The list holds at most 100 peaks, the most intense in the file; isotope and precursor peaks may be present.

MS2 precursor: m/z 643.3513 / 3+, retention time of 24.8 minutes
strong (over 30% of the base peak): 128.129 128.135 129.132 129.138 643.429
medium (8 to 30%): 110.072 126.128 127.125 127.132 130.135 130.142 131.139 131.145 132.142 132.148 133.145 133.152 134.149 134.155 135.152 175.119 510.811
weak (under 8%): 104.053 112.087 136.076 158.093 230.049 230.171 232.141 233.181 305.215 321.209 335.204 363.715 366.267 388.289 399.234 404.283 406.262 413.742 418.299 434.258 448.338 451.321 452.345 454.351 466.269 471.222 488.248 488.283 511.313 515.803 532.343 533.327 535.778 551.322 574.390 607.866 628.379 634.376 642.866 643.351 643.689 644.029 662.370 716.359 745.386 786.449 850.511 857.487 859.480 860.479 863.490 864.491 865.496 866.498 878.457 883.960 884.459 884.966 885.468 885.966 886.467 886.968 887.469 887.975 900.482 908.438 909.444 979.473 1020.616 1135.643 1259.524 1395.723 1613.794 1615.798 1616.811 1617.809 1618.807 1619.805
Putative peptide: [TMTpro]-EVEMDAVGK[TMTpro]EGR
Conf.: probable, 90%
Could also be: nothing close
Elemental formula: C69[13C]14H140N18[15N]4O27S | Calculated monoisotopic mass: 1927.0330 Da | Mass error: -0.5 ppm | Matched intensity: 64% | Backbone bonds with an ion: 9 of 11
Ions assigned: 175.119: y1, 232.141: y2, 850.511: y5, 1020.616: y7, 510.811: y7²⁺, 1135.643: y8, 1395.723: y10, 434.258: b1, 533.327: b2, 662.370: b3, 908.438: b5, 979.473: b6, 158.093: y1-NH3, 406.262: a1, 634.376: a3, 643.351: precursor³⁺, 104.053: imm M, 112.087: imm R-NH3, 305.215: tag ion, 126.128: reporter, 127.125: reporter, 127.132: reporter, 128.129: reporter, 128.135: reporter, 129.132: reporter, 129.138: reporter, 130.135: reporter, 130.142: reporter, 131.139: reporter, 131.145: reporter, 132.142: reporter, 132.148: reporter, 133.145: reporter, 133.152: reporter, 134.149: reporter, 134.155: reporter, 135.152: reporter, 511.313: y7²⁺+i, 643.689: precursor³⁺+i, 644.029: precursor³⁺+2i, 909.444: b5+i

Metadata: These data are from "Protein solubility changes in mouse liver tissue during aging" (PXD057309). The sample was taken from Mus musculus. The study examines how protein solubility changes in mouse liver with age, profiling soluble and insoluble (insolubilome) protein fractions. Liver tissue fractions from mice of different ages were TMT 18-plex labelled, pooled and fractionated, so each run holds all conditions. Liver fractions run on short gels, in-gel trypsin digestion, TMT 18-plex labelling, pooled, basic pH reverse-phase offline fractionation, nano C18 acidic LC-MS/MS (90 min) in data-dependent HCD mode. Experimental condition: run type: fraction series; material: liver; fraction: 22. The protein sample was treated with trypsin for digestion. The instrument was Orbitrap Exploris 480, and the fragmentation method was HCD.